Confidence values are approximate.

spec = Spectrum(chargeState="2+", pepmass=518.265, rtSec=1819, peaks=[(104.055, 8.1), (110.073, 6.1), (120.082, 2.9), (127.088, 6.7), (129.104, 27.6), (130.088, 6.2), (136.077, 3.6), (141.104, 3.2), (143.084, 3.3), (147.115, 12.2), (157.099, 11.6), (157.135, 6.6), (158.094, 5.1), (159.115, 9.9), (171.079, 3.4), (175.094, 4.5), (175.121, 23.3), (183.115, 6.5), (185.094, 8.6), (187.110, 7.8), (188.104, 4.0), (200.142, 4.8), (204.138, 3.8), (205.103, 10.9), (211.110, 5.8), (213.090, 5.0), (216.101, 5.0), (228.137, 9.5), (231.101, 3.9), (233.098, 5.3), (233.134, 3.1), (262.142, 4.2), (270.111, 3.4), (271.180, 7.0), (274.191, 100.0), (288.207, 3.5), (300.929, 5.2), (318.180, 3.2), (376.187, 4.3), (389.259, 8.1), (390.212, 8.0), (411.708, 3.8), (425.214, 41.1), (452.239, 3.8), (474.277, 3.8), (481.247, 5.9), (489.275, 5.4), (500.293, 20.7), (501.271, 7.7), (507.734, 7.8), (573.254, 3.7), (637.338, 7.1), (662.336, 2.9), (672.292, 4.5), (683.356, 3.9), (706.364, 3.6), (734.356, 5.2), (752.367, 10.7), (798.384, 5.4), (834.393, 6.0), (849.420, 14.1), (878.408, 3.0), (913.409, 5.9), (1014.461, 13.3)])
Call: VSPS(+27.99)GVYNGK
Confidence: 90%
Modifications: formylation on S4; Matched intensity: 29%; Backbone bonds with an ion: 7 of 9; Protein match: Large ribosomal subunit protein bL32 (rpmF, A0AB35FXS0); Position in protein: 42-51; Observed mass: 1034.515 Da; Stretches of unproven order: V1-S2, G5-V6
Fragment ions:
y1-H2O 129.104
y1-NH3 130.088
Y immonium 136.077
y1 147.115
a2 159.115
b2 187.110
y2 204.138
PS(+27.99)G internal 270.111
y3 318.180
y8²⁺ 425.214
y4 481.247
y6 637.338
y7-H2O 734.356
y7 752.367
y8 849.420

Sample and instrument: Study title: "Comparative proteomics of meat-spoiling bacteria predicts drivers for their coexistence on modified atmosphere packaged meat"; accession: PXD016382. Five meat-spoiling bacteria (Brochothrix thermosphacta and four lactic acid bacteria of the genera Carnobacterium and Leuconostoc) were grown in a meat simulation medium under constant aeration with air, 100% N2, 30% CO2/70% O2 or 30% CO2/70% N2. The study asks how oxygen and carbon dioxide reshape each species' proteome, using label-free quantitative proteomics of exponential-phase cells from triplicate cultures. Experimental condition: material: bacterial cells; medium: meat simulation medium; time: exponential growth phase. The protease here was trypsin. Acquisition: HCD on Q Exactive HF-X.